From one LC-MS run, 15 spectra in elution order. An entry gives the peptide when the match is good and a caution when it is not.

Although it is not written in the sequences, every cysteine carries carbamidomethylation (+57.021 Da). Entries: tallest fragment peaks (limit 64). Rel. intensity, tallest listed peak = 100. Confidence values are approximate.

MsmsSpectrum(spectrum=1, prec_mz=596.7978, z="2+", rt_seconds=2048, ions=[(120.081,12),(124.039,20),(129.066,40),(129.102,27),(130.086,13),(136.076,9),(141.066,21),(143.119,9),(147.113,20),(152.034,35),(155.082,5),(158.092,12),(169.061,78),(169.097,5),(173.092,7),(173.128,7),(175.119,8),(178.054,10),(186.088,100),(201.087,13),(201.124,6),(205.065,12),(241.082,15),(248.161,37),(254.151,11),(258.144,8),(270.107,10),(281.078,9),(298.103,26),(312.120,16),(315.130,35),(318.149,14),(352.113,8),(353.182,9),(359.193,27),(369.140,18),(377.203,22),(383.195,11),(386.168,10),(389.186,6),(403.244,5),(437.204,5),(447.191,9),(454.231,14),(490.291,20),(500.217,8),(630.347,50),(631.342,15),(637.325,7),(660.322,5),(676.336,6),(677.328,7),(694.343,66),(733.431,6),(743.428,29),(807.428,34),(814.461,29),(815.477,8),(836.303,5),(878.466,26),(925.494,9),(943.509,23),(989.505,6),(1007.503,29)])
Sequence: GQEALGM[Oxidation]IETK (very high)
Elemental formula: C49H85N13O19S
Theoretical neutral mass: 1191.5805 Da
Mass error: +0.4 ppm
Share of listed intensity explained: 66%
Measured neutral mass: 1191.581 Da
Peaks accounted for: y1 at 147.113 | y2 at 248.161 | y3 at 377.203 | y4 at 490.291 | y5 at 637.325 | y6 at 694.343 | y7 at 807.428 | y8 at 878.466 | y9 at 1007.503 | b2 at 186.088 | b3 at 315.130 | b4 at 386.168 | y1-H2O at 129.102 | y1-NH3 at 130.086 | y3-H2O at 359.193 | y6-CH4SO at 630.347 | y6-H2O at 676.336 | y7-CH4SO at 743.428 | y9-CH4SO at 943.509 | y9-H2O at 989.505 | b2-NH3 at 169.061 | b3-NH3 at 298.103 | b4-NH3 at 369.140 | a2 at 158.092 | internal EA-CO at 173.092 | internal EA at 201.087 | internal GM[Oxidation] at 205.065 | internal LGM[Oxidation] at 318.149 | internal ALGM[Oxidation] at 389.186 | internal GM[Oxidation]IE at 447.191

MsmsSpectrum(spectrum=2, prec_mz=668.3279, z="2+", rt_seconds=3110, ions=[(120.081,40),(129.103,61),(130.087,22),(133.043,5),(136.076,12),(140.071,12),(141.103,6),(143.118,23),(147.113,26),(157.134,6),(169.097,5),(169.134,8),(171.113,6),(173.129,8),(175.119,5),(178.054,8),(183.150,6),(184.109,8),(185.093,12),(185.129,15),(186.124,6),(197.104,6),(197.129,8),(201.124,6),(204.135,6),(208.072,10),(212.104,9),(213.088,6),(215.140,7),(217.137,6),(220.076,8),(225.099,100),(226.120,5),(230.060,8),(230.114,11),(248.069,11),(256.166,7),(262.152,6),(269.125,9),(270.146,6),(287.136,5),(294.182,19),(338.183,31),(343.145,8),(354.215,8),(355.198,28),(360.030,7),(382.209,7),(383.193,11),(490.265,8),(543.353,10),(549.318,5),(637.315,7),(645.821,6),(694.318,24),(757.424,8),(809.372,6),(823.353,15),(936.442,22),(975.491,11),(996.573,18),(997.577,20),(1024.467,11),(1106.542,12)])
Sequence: QTGILEGNNDFK (high)
Elemental formula: C57H90N16O21
Theoretical neutral mass: 1334.6466 Da
Mass error: -4.0 ppm
Share of listed intensity explained: 37%
Measured neutral mass: 1334.641 Da
Peaks accounted for: y1 at 147.113 | y2 at 294.182 | y6 at 694.318 | y7 at 823.353 | y8 at 936.442 | y10 at 1106.542 | b2 at 230.114 | b3 at 287.136 | y1-H2O at 129.103 | y1-NH3 at 130.087 | b2-H2O at 212.104 | b2-NH3 at 213.088 | b3-H2O at 269.125 | b4-H2O at 382.209 | b4-NH3 at 383.193 | b10-H2O at 1024.467 | imm(F) at 120.081

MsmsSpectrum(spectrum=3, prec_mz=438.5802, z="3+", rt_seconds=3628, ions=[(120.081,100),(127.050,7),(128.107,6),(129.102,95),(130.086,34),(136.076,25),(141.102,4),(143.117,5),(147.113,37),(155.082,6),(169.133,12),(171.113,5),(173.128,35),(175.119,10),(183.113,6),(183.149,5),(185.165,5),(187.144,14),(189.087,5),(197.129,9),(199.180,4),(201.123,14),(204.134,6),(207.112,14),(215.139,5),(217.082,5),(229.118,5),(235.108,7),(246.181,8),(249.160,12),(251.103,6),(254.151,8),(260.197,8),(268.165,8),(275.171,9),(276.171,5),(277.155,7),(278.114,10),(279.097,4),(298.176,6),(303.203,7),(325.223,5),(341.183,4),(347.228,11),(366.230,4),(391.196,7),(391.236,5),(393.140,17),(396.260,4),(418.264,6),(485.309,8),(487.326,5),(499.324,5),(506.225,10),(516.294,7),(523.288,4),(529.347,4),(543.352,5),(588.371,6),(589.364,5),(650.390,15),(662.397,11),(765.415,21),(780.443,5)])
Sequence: SISFVNHQILR (low)
Measured neutral mass: 1312.719 Da
Peaks accounted for: y1 at 175.119 | y4 at 529.347 | y6 at 780.443 | b2 at 201.123 | b2-H2O at 183.113 | a2 at 173.128 | imm(F) at 120.081

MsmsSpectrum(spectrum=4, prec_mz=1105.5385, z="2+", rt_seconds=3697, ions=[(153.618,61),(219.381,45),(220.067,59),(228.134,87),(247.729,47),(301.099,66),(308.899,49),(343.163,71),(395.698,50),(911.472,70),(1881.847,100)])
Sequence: NIDYIVVDHTEPDHSGSIAK (low)
Measured neutral mass: 2209.062 Da
Peaks accounted for: y9 at 911.472 | b2 at 228.134 | b3 at 343.163

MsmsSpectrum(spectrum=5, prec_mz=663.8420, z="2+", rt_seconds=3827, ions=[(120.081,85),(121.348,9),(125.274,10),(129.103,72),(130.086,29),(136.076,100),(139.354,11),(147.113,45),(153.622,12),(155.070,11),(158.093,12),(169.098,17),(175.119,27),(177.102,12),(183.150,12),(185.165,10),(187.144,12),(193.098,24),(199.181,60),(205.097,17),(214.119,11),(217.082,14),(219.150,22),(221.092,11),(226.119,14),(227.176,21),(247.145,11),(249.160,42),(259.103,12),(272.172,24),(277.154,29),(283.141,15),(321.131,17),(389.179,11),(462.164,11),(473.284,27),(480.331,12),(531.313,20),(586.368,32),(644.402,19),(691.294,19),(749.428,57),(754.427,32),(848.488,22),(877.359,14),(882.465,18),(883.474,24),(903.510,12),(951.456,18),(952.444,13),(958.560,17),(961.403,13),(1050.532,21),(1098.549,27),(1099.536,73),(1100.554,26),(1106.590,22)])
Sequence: GYSGNVYIINAR (very high)
Elemental formula: C59H91N17O18
Theoretical neutral mass: 1325.6728 Da
Mass error: -2.5 ppm
Share of listed intensity explained: 24%
Measured neutral mass: 1325.669 Da
Peaks accounted for: y1 at 175.119 | y4 at 473.284 | y5 at 586.368 | y6 at 749.428 | y10 at 1106.590 | b2 at 221.092 | y1-NH3 at 158.093 | b5-NH3 at 462.164 | a2 at 193.098 | internal SGN at 259.103 | imm(Y) at 136.076

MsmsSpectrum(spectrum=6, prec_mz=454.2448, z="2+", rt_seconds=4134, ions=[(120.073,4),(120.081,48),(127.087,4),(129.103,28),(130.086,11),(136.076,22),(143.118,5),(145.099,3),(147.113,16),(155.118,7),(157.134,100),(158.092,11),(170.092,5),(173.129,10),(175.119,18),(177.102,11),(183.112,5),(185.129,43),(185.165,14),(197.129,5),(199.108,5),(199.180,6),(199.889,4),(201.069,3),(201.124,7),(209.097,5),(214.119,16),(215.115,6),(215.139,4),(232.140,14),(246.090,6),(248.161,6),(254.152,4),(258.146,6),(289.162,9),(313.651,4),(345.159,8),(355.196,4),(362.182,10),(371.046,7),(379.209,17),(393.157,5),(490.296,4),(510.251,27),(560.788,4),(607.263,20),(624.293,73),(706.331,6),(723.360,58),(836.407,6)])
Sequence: ALVNMFGR (very high)
Elemental formula: C40H66N12O10S
Theoretical neutral mass: 906.4746 Da
Mass error: +0.5 ppm
Share of listed intensity explained: 67%
Measured neutral mass: 906.475 Da
Peaks accounted for: y1 at 175.119 | y2 at 232.140 | y3 at 379.209 | y4 at 510.251 | y5 at 624.293 | y6 at 723.360 | y6^2+ at 362.182 | b2 at 185.129 | y1-NH3 at 158.092 | y2-NH3 at 215.115 | y5-NH3 at 607.263 | y6-NH3 at 706.331 | a2 at 157.134 | internal VN at 214.119 | internal NM at 246.090 | internal VNM at 345.159 | internal NMF at 393.157 | imm(F) at 120.081

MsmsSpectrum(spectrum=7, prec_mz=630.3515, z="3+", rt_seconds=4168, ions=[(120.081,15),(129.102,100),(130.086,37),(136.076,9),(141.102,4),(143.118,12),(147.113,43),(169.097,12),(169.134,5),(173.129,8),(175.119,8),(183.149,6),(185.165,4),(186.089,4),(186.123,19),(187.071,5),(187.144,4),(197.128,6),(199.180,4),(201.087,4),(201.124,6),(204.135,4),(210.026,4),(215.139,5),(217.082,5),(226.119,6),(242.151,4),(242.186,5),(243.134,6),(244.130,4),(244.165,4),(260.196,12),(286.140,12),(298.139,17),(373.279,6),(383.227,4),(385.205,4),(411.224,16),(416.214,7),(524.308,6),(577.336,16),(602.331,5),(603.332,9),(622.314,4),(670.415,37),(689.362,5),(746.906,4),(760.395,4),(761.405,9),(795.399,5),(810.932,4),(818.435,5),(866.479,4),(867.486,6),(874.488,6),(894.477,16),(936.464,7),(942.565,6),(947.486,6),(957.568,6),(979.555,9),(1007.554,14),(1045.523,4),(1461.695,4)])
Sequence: VGIKDTFGESGKPAELLK (high)
Elemental formula: C85H141N21O27
Theoretical neutral mass: 1888.0306 Da
Mass error: +1.1 ppm
Share of listed intensity explained: 61%
Measured neutral mass: 1888.033 Da
Peaks accounted for: y1 at 147.113 | y2 at 260.196 | y3 at 373.279 | y3^2+ at 187.144 | y6 at 670.415 | y9 at 942.565 | b7 at 761.405 | b8 at 818.435 | b9 at 947.486 | y1-NH3 at 130.086 | a2 at 129.102 | a3 at 242.186 | internal PA-CO at 141.102 | internal PA at 169.097 | internal GK at 186.123 | internal GE at 187.071 | internal AE at 201.087 | internal EL-CO at 215.139 | internal DT at 217.082 | internal EL at 243.134 | internal KD at 244.130 | internal PAE at 298.139 | internal PAEL at 411.224 | internal PAELL at 524.308 | imm(F) at 120.081

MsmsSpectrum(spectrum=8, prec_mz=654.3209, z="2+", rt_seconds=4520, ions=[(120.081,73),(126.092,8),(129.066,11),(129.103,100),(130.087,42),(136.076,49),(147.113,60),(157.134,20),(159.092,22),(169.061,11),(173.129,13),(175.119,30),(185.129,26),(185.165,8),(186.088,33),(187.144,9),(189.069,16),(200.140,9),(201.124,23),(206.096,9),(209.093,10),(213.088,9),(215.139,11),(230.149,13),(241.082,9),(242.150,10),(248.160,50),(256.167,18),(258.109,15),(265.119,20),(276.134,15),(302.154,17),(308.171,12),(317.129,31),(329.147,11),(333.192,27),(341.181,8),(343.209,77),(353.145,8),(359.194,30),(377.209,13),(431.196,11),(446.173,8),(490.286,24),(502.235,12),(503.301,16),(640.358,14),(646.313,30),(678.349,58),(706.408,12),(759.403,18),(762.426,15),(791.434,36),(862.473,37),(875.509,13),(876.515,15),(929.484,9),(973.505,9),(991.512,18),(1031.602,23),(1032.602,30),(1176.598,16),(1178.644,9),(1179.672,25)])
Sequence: MGQEALGMIETK (very high)
Elemental formula: C54H94N14O19S2
Theoretical neutral mass: 1306.6261 Da
Mass error: +0.9 ppm
Share of listed intensity explained: 42%
Measured neutral mass: 1306.627 Da
Peaks accounted for: y1 at 147.113 | y2 at 248.160 | y3 at 377.209 | y4 at 490.286 | y6 at 678.349 | y7 at 791.434 | y8 at 862.473 | y9 at 991.512 | y11 at 1176.598 | b2 at 189.069 | b3 at 317.129 | b4 at 446.173 | y1-H2O at 129.103 | y1-NH3 at 130.087 | y2-H2O at 230.149 | y3-H2O at 359.194 | y9-H2O at 973.505 | internal ALG at 242.150 | internal LGM at 302.154 | internal QEA at 329.147 | internal GMIE at 431.196

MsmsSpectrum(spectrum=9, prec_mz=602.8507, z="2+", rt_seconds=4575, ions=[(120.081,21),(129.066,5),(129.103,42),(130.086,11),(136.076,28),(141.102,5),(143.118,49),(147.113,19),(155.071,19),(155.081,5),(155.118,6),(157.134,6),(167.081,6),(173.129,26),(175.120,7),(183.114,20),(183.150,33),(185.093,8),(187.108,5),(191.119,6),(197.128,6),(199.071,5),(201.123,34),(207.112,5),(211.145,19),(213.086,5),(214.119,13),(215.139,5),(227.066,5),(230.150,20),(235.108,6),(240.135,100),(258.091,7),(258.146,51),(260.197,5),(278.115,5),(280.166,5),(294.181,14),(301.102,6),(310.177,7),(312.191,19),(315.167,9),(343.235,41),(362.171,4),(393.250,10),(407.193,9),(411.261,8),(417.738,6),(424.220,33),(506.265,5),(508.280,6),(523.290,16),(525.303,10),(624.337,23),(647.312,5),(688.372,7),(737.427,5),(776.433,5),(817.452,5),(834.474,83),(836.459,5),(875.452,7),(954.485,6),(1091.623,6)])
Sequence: ISGIPITVNYK (very high)
Elemental formula: C56H93N13O16
Theoretical neutral mass: 1203.6863 Da
Mass error: +0.4 ppm
Share of listed intensity explained: 71%
Measured neutral mass: 1203.687 Da
Peaks accounted for: y1 at 147.113 | y2 at 310.177 | y3 at 424.220 | y4 at 523.290 | y5 at 624.337 | y6 at 737.427 | y7 at 834.474 | y7^2+ at 417.738 | y10 at 1091.623 | b2 at 201.123 | b3 at 258.146 | y1-H2O at 129.103 | y1-NH3 at 130.086 | y3-NH3 at 407.193 | y4-NH3 at 506.265 | y7-NH3 at 817.452 | b2-H2O at 183.114 | b3-H2O at 240.135 | a2 at 173.129 | a3 at 230.150 | internal IP-CO at 183.150 | internal IT-H2O at 197.128 | internal IP at 211.145 | internal VN at 214.119 | internal IT at 215.139 | internal NY at 278.115 | internal PIT-H2O at 294.181 | internal PIT at 312.191 | internal TVN at 315.167 | internal PITV at 411.261 | internal PITVN at 525.303 | internal PITVNY at 688.372 | imm(Y) at 136.076

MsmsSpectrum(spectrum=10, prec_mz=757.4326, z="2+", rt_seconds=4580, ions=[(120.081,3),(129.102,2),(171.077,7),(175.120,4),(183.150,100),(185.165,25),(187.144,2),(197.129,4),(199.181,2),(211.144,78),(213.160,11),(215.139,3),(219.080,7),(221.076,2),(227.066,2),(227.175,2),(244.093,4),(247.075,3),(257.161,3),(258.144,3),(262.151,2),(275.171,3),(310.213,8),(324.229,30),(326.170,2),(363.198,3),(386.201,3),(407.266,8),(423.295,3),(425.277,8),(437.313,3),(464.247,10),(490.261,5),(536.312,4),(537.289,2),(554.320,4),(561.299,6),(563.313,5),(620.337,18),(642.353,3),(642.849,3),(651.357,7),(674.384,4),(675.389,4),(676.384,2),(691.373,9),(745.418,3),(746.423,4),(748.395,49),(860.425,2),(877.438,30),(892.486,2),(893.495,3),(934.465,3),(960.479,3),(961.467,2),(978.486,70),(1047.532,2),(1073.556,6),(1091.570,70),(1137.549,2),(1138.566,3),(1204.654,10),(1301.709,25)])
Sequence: IVPILTEGAGVTTSR (very high)
Elemental formula: C66H116N18O22
Theoretical neutral mass: 1512.8512 Da
Mass error: -0.3 ppm
Share of listed intensity explained: 86%
Measured neutral mass: 1512.851 Da
Peaks accounted for: y1 at 175.120 | y2 at 262.151 | y3 at 363.198 | y4 at 464.247 | y5 at 563.313 | y6 at 620.337 | y7 at 691.373 | y8 at 748.395 | y9 at 877.438 | y10 at 978.486 | y11 at 1091.570 | y12 at 1204.654 | y13 at 1301.709 | y13^2+ at 651.357 | b2 at 213.160 | b3 at 310.213 | b4 at 423.295 | y10-H2O at 960.479 | y10-NH3 at 961.467 | y11-H2O at 1073.556 | y11-H2O^2+ at 537.289 | y13-H2O^2+ at 642.353 | y13-NH3^2+ at 642.849 | a2 at 185.165 | internal PI-CO at 183.150 | internal LT-CO at 187.144 | internal VP at 197.129 | internal IL-CO at 199.181 | internal PI at 211.144 | internal LT at 215.139 | internal IL at 227.175 | internal GVT at 258.144 | internal PIL at 324.229 | internal PILT at 425.277 | internal PILTE at 554.320
Likely interfering peptide: DMQDEFALASQQK (2+), giving b2 at 247.075 | y2 at 275.171 | y4 at 490.261 | y5 at 561.299 | y6 at 674.384 | y7 at 745.418 | y8 at 892.486

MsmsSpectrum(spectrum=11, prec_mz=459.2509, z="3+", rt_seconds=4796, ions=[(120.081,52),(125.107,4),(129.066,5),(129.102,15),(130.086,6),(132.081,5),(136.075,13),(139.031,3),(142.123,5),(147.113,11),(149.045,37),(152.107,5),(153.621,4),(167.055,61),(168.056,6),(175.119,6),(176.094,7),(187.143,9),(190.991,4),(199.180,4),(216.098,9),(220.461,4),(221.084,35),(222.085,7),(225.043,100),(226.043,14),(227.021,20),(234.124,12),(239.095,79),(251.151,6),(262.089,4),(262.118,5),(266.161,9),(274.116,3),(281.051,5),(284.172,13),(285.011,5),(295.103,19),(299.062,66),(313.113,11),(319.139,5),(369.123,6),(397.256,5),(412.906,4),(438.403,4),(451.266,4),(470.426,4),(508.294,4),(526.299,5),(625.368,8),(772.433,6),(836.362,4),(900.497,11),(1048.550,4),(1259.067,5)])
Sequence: ITNFGAFVEIHK (very high)
Elemental formula: C65H98N16O17
Theoretical neutral mass: 1374.7296 Da
Mass error: +0.9 ppm
Share of listed intensity explained: 20%
Measured neutral mass: 1374.731 Da
Peaks accounted for: y1 at 147.113 | y2 at 284.172 | y3 at 397.256 | y4 at 526.299 | y5 at 625.368 | y6 at 772.433 | y8 at 900.497 | y1-H2O at 129.102 | y1-NH3 at 130.086 | y2-H2O at 266.161 | y4-H2O at 508.294 | a2 at 187.143 | imm(F) at 120.081

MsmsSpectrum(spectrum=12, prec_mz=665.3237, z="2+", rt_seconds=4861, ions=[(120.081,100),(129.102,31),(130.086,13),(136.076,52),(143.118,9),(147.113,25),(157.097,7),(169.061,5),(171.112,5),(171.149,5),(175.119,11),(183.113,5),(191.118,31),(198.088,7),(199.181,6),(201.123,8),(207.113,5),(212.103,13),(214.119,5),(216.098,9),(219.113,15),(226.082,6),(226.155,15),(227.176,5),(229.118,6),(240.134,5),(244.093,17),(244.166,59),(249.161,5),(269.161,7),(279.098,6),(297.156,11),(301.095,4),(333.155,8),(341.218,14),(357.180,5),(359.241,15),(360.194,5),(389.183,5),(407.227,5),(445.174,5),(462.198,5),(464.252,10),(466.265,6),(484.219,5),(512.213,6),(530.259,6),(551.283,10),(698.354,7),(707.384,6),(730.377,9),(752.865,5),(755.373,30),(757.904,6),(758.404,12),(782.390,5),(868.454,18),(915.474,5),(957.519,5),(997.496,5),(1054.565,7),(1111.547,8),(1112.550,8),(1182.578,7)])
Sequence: FANELGFSGYPK (high)
Elemental formula: C63H88N14O18
Theoretical neutral mass: 1328.6401 Da
Mass error: -5.5 ppm
Share of listed intensity explained: 68%
Measured neutral mass: 1328.633 Da
Peaks accounted for: y1 at 147.113 | y2 at 244.166 | y3 at 407.227 | y4 at 464.252 | y5 at 551.283 | y6 at 698.354 | y7 at 755.373 | y8 at 868.454 | y9 at 997.496 | y10 at 1111.547 | y11 at 1182.578 | b2 at 219.113 | b3 at 333.155 | b4 at 462.198 | y1-H2O at 129.102 | y1-NH3 at 130.086 | y2-H2O at 226.155 | b4-NH3 at 445.174 | a2 at 191.118 | internal LG-CO at 143.118 | internal LG at 171.112 | internal NE-CO at 216.098 | internal NE-H2O at 226.082 | internal NE at 244.093 | internal NEL at 357.180 | imm(F) at 120.081 | imm(Y) at 136.076 | y10 iso1 at 1112.550

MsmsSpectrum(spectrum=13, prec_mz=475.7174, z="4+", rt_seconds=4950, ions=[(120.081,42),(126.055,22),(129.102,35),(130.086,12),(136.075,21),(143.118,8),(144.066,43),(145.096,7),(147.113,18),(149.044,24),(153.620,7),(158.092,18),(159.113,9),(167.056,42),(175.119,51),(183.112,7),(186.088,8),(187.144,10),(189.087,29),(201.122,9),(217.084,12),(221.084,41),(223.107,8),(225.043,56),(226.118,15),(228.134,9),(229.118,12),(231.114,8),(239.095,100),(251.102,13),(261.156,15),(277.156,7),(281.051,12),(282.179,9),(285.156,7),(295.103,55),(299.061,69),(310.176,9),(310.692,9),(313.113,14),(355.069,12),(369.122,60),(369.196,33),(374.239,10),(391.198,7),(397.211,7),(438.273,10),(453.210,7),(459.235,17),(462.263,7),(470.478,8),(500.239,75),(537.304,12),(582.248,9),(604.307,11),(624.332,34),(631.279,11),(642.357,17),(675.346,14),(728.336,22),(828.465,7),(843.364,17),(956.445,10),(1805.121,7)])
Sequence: DTIDSLHEFNPMMGHR (high)
Elemental formula: C80H122N24O26S2
Theoretical neutral mass: 1898.8404 Da
Mass error: +0.1 ppm
Share of listed intensity explained: 23%
Measured neutral mass: 1898.840 Da
Peaks accounted for: y1 at 175.119 | y3 at 369.196 | y4 at 500.239 | y5 at 631.279 | y6 at 728.336 | b2 at 217.084 | y1-NH3 at 158.092 | a2 at 189.087 | internal DSLH at 453.210 | imm(F) at 120.081

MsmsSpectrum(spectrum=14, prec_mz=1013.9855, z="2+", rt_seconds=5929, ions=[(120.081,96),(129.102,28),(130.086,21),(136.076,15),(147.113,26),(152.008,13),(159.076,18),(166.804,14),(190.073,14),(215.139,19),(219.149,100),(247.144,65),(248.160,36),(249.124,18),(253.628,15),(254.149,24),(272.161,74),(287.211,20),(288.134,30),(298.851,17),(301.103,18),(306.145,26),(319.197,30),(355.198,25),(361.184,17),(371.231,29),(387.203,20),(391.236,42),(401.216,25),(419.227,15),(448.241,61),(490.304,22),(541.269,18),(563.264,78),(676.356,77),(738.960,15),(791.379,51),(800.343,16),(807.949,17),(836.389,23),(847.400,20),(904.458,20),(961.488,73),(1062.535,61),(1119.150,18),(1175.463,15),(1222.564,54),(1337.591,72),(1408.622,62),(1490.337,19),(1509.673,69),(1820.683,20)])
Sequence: VFTGLTADCTGLDIDEATK (very high)
Elemental formula: C86H139N21O33S
Theoretical neutral mass: 2025.9565 Da
Mass error: -0.0 ppm
Share of listed intensity explained: 74%
Measured neutral mass: 2025.956 Da
Peaks accounted for: y1 at 147.113 | y2 at 248.160 | y3 at 319.197 | y4 at 448.241 | y5 at 563.264 | y6 at 676.356 | y7 at 791.379 | y8 at 904.458 | y9 at 961.488 | y10 at 1062.535 | y11 at 1222.564 | y12 at 1337.591 | y13 at 1408.622 | y14 at 1509.673 | b2 at 247.144 | y1-H2O at 129.102 | y1-NH3 at 130.086 | b4-H2O at 387.203 | a2 at 219.149 | internal TG at 159.076 | internal LT at 215.139 | internal FT at 249.124 | internal TGL-H2O at 254.149 | internal TGL at 272.161 | internal FTG-H2O at 288.134 | internal FTG at 306.145 | internal FTGL at 419.227 | imm(F) at 120.081

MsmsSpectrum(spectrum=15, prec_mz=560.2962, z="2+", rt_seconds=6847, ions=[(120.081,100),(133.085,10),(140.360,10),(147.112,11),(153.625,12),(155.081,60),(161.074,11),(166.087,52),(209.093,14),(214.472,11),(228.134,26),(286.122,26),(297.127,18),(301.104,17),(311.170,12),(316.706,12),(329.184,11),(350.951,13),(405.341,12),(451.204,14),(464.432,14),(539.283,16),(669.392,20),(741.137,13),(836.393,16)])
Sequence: LTGGLNIPGMF (high)
Elemental formula: C51H82N12O14S
Theoretical neutral mass: 1118.5794 Da
Mass error: -1.4 ppm
Share of listed intensity explained: 67%
Measured neutral mass: 1118.578 Da
Peaks accounted for: y1 at 166.087 | y2 at 297.127 | y4 at 451.204 | b4 at 329.184 | b7 at 669.392 | b4-H2O at 311.170 | b6-NH3 at 539.283 | internal PG at 155.081 | internal LN at 228.134 | internal PGM at 286.122 | imm(F) at 120.081

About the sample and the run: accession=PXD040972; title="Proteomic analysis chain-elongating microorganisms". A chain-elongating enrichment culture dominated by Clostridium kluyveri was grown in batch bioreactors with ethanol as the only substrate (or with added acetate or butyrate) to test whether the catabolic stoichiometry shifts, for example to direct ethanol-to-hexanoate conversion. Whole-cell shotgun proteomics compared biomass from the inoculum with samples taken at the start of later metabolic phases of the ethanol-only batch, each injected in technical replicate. Sample details: organism: Clostridium kluyveri-dominated enrichment culture; material: cell pellet; medium: mineral medium. Digestion of the proteins employed trypsin. Instrument = Q Exactive; fragmentation = HCD.